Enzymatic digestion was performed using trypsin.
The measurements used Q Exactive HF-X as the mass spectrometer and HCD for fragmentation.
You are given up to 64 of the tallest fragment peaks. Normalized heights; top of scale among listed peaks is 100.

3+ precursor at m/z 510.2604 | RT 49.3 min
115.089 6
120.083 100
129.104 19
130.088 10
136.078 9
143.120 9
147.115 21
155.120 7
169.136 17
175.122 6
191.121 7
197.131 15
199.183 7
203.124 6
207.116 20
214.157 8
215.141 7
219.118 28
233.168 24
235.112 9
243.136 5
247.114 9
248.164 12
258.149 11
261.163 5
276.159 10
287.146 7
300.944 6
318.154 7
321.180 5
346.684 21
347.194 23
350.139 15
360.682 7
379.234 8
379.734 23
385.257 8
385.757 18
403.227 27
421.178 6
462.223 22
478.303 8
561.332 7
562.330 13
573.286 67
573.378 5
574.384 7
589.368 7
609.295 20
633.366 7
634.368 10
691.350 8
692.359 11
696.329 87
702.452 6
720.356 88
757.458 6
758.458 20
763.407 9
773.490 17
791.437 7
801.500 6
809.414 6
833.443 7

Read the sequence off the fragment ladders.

In neutral form, the 3+ precursor at m/z 510.2604 has a mass of 1527.759 Da.

y series, C-terminal end first, starting from the mass of water plus a proton (19.018):
y1 147.115: +128.097 = K
y2 276.159: +129.044 = E
y3 347.194: +71.035 = A
y4 462.223: +115.029 = D
y5 609.295: +147.072 = F
y6 696.329: +87.034 = S
y7 809.414: +113.085 = L/I
The whole peptide (MH+) lies 719.35 above the last y ion, matching a gap of unknown composition

b ions: N-terminus first, starting mass one proton (1.007):
b? 573.286: +572.279 = a gap of unknown composition
b? 720.356: +147.070 = F
b? 833.443: +113.087 = L/I

Result: <572.279>FLSFDAEK, incomplete where a mass is shown. Any L could be I.

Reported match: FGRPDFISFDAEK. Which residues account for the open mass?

572.279 Da is FGRPD, whose residues add up to 572.271.
Peptide mass: 1527.736 Da (calculated).

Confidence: 99%
Assignments: [(120.083, "imm. F"), (720.356, "b6"), (696.329, "y6"), (573.286, "b5"), (233.168, "int(FI-CO)"), (347.194, "y3"), (462.223, "y4"), (147.115, "y1"), (609.295, "y5"), (207.116, "int(SF-CO)"), (129.104, "y1-H2O"), (350.139, "int(SFD)"), (258.149, "y2-H2O"), (692.359, "a6"), (276.159, "y2"), (130.088, "y1-NH3"), (235.112, "int(SF)"), (691.350, "y12^2"), (833.443, "b7"), (360.682, "b6^2"), (287.146, "b5^2"), (809.414, "y7"), (421.178, "int(SFDA)"), (261.163, "int(FI)")]